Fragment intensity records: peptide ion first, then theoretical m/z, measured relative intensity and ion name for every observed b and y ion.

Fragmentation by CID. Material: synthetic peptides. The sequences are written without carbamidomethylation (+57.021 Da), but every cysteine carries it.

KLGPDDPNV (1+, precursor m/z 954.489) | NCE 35
<peaks>
* (329.182,5) = y3+
* (444.209,1) = y4+
* (511.287,14) = b5+
* (626.314,100) = b6+
* (656.289,4) = y6+
* (713.310,19) = y7+
* (826.394,11) = y8+
* (837.410,7) = b8+
</peaks>

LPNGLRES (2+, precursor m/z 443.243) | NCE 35
<peaks>
* (211.144,5) = b2+
* (326.200,2) = b6++
* (338.175,4) = y6++
* (382.208,1) = b4+
* (386.701,100) = y7++
* (391.194,4) = y3+
* (504.278,2) = y4+
* (561.299,9) = y5+
* (675.342,16) = y6+
* (772.395,6) = y7+
</peaks>

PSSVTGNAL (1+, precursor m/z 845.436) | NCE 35
<peaks>
* (272.124,2) = b3+
* (317.182,1) = y3+
* (371.193,9) = b4+
* (374.203,1) = y4+
* (472.240,20) = b5+
* (475.251,46) = y5+
* (529.262,11) = b6+
* (574.320,10) = y6+
* (643.305,48) = b7+
* (661.352,81) = y7+
* (714.342,100) = b8+
* (748.384,3) = y8+
</peaks>

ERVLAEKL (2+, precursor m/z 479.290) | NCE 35
<peaks>
* (260.197,14) = y2+
* (286.151,3) = b2+
* (349.695,1) = b6++
* (385.219,3) = b3+
* (389.239,4) = y3+
* (413.743,22) = b7++
* (414.769,29) = y7++
* (460.277,6) = y4+
* (498.303,18) = b4+
* (569.341,32) = b5+
* (573.361,1) = y5+
* (672.429,3) = y6+
* (698.383,100) = b6+
* (826.478,16) = b7+
* (828.530,2) = y7+
</peaks>

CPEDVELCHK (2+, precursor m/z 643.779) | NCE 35
<peaks>
* (258.091,15) = b2+
* (284.172,14) = y2+
* (387.133,37) = b3+
* (393.202,8) = y6++
* (444.202,38) = y3+
* (450.716,25) = y7++
* (502.160,58) = b4+
* (515.237,61) = y8++
* (557.286,77) = y4+
* (563.763,76) = y9++
* (570.726,35) = b9++
* (601.229,31) = b5+
* (686.329,100) = y5+
* (730.271,34) = b6+
* (785.397,97) = y6+
* (843.355,21) = b7+
* (900.424,72) = y7+
* (1003.386,25) = b8+
* (1029.467,60) = y8+
* (1126.520,6) = y9+
* (1140.445,26) = b9+
</peaks>

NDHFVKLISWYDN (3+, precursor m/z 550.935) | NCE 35
<peaks>
* (230.077,4) = b2+
* (248.088,4) = y2+
* (371.188,2) = b6++
* (411.151,4) = y3+
* (427.730,3) = b7++
* (484.272,75) = b8++
* (514.204,2) = b4+
* (519.766,4) = y8++
* (527.788,15) = b9++
* (597.230,2) = y4+
* (613.273,3) = b5+
* (620.827,44) = b10++
* (684.262,8) = y5+
* (702.359,44) = b11++
* (759.872,100) = b12++
* (797.346,8) = y6+
</peaks>

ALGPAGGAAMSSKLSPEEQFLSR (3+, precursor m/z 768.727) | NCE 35
<peaks>
* (410.240,6) = b5+
* (467.261,6) = b6+
* (503.254,25) = y8++
* (522.303,3) = y4+
* (546.770,6) = y9++
* (550.282,3) = b13++
* (595.320,8) = b8+
* (603.312,3) = y10++
* (606.824,3) = b14++
* (650.362,17) = y5+
* (666.357,6) = b9+
* (667.359,8) = y11++
* (698.866,3) = b16++
* (710.875,6) = y12++
* (754.391,31) = y13++
* (779.405,6) = y6+
* (797.397,6) = b10+
* (819.911,19) = y14++
* (827.909,3) = b18++
* (855.430,25) = y15++
* (890.949,11) = y16++
* (891.938,8) = b19++
* (919.459,33) = y17++
* (947.970,58) = y18++
* (965.472,6) = b20++
* (971.461,3) = b12+
* (983.489,14) = y19++
* (1005.500,36) = y8+
* (1022.014,3) = b21++
* (1032.015,33) = y20++
* (1060.526,100) = y21++
* (1092.532,11) = y9+
* (1117.068,3) = y22++
* (1205.616,3) = y10+
* (1299.673,3) = b15+
</peaks>

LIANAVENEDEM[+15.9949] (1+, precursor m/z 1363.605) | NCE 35
<peaks>
* (410.123,2) = y3+
* (483.293,7) = b5+
* (539.165,4) = y4+
* (582.361,20) = b6+
* (653.208,25) = y5+
* (711.404,26) = b7+
* (782.251,60) = y6+
* (825.446,23) = b8+
* (881.319,42) = y7+
* (952.356,28) = y8+
* (954.489,70) = b9+
* (1066.399,60) = y9+
* (1069.516,82) = b10+
* (1137.436,69) = y10+
* (1198.559,100) = b11+
</peaks>

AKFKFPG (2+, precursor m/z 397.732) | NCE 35
<peaks>
* (173.092,15) = y2+
* (200.139,23) = b2+
* (320.160,23) = y3+
* (347.208,7) = b3+
* (360.216,11) = b6++
* (362.213,17) = y6++
* (448.255,9) = y4+
* (475.303,7) = b4+
* (595.324,100) = y5+
* (622.371,10) = b5+
</peaks>

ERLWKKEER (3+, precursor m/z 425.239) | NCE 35
<peaks>
* (175.119,70) = y1+
* (281.153,57) = y4++
* (286.151,13) = b2+
* (304.162,39) = y2+
* (345.201,13) = y5++
* (357.208,9) = b5++
* (399.235,22) = b3+
* (433.204,91) = y3+
* (485.777,22) = b7++
* (494.782,9) = y7++
* (550.298,91) = b8++
* (561.299,100) = y4+
* (572.833,9) = y8++
* (585.314,57) = b4+
* (689.394,9) = y5+
* (713.409,87) = b5+
</peaks>

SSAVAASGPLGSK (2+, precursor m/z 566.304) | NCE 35
<peaks>
* (234.145,3) = y2+
* (246.108,13) = b3+
* (291.166,11) = y3+
* (345.177,26) = b4+
* (394.219,1) = y9++
* (416.214,27) = b5+
* (443.753,5) = y10++
* (479.272,14) = y11++
* (487.251,29) = b6+
* (501.303,20) = y5+
* (558.325,88) = y6+
* (574.283,12) = b7+
* (631.305,10) = b8+
* (645.357,68) = y7+
* (716.394,74) = y8+
* (787.431,100) = y9+
* (841.441,10) = b10+
* (886.499,14) = y10+
* (898.463,6) = b11+
* (957.536,5) = y11+
* (985.495,5) = b12+
</peaks>

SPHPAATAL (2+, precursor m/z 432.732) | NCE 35
<peaks>
* (132.102,17) = y1+
* (185.092,3) = b2+
* (203.139,19) = y2+
* (304.187,9) = y3+
* (322.151,7) = b3+
* (331.666,4) = b7++
* (367.185,55) = b8++
* (375.224,4) = y4+
* (490.241,5) = b5+
* (543.314,7) = y6+
* (561.278,18) = b6+
* (662.326,31) = b7+
* (680.373,2) = y7+
* (733.363,100) = b8+
</peaks>

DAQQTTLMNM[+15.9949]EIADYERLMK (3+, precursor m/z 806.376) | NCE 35
<peaks>
* (315.130,8) = b3+
* (443.188,9) = b4+
* (544.236,16) = b5+
* (634.321,1) = y10++
* (645.284,5) = b6+
* (676.381,4) = y5+
* (707.839,8) = y11++
* (758.368,14) = b7+
* (764.860,10) = y12++
* (830.381,61) = y13++
* (839.444,1) = y6+
* (886.923,60) = y14++
* (889.408,11) = b8+
* (937.446,100) = y15++
* (954.471,2) = y7+
* (987.970,96) = y16++
* (1025.508,1) = y8+
* (1052.000,96) = y17++
* (1116.029,8) = y18++
* (1136.008,4) = b19++
* (1138.593,1) = y9+
</peaks>